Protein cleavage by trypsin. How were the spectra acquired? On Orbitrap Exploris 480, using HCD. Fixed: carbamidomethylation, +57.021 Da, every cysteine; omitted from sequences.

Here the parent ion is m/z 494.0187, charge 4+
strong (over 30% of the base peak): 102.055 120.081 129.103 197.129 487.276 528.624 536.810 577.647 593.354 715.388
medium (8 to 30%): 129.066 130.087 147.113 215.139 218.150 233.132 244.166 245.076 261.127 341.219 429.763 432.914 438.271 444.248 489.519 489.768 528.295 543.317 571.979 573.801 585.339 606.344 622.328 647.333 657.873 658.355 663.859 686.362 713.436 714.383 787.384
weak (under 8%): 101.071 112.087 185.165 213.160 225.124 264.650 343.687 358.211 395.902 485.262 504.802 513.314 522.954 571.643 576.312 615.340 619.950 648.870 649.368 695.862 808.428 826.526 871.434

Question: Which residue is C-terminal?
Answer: Lysine, i.e. K.

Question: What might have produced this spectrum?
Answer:
1) EIFRTDGEQALKFPPPK - 99%

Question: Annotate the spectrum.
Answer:
mz,ion
101.07,imm(Q)
102.06,a1+
112.09,imm(R-NH3)
120.08,imm(F)
129.10,y1-H2O+
130.09,y1-NH3+
147.11,y1+
215.14,a2+
225.12,b2-H2O+
244.17,y2+
264.65,b4-H2O++
341.22,y3+
438.27,y4+
489.52,prec-H2O++++
489.77,prec-H2O++++ M+1
504.80,y9-NH3++
513.31,y9++
528.30,b4-H2O+
528.62,y14+++
577.65,y15+++
585.34,y5+
606.34,y11++
615.34,y16+++
658.36,prec+++
663.86,y12++
713.44,y6+
714.38,y13++
826.53,y7+

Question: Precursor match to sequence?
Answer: The error is +2.0 ppm relative to the theoretical m/z of 494.0177.

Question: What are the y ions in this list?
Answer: y1, y2, y3, y4, y5, y6, y7, y9, y11, y12, y13, y14, y15 and y16.